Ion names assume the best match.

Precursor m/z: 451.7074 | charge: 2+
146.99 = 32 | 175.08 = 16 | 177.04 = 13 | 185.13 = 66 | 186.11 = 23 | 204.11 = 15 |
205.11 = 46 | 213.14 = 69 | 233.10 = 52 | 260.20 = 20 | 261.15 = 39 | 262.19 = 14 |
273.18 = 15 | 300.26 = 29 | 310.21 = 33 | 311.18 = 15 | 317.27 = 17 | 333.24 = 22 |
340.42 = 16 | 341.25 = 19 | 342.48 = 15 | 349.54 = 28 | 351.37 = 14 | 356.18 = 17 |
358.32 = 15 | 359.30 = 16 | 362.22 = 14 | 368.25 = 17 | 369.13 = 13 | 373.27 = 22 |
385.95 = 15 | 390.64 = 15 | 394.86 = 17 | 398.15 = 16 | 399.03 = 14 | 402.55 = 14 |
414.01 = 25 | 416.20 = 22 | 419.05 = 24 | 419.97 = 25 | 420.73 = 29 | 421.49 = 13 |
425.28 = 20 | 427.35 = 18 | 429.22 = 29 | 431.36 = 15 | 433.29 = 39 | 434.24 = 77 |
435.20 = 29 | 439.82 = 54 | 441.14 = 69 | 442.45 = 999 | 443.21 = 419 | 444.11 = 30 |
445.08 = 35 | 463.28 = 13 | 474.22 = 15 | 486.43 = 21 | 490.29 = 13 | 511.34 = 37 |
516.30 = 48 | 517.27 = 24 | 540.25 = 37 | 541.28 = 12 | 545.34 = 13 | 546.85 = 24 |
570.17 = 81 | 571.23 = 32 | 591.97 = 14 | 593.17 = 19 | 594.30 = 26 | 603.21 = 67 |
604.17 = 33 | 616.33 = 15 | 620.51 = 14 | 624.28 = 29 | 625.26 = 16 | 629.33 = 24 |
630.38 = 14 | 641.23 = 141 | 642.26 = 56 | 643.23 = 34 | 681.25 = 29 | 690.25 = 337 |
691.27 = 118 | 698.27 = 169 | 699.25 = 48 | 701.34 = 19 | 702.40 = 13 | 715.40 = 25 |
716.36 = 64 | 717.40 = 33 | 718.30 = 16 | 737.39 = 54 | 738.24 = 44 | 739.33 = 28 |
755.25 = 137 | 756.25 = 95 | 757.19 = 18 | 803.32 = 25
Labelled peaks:
146.99: y1
310.21: y2
441.14: y3
570.17: y4
698.27: y5
755.25: y6
205.11: b2
333.24: b3
681.25: y5-NH3
445.08: b4-NH3
442.45: parent-H2O 2+
571.23: y4 isotope
699.25: y5 isotope
Leading candidate: FGQEMYK - near certain
Monoisotopic mass: 901.4004 Da; Precursor mass error: -0.2 ppm; Bonds covered: 6 of 6; From protein: Adenosine kinase (KP509_22G070900, A0A8T2S685); Position in protein: 96-102; Organism: Ceratopteris richardii; Neutral mass: 901.400 Da

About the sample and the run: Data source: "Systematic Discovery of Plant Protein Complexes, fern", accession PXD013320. organism=Ceratopteris richardii. The sample: run type: fraction series; material: frond extract; extract: native extract, size exclusion chromatography. The proteins underwent trypsin digestion. Note that the instrument was Orbitrap Fusion. Fragment m/z values are accurate only to about 0.5.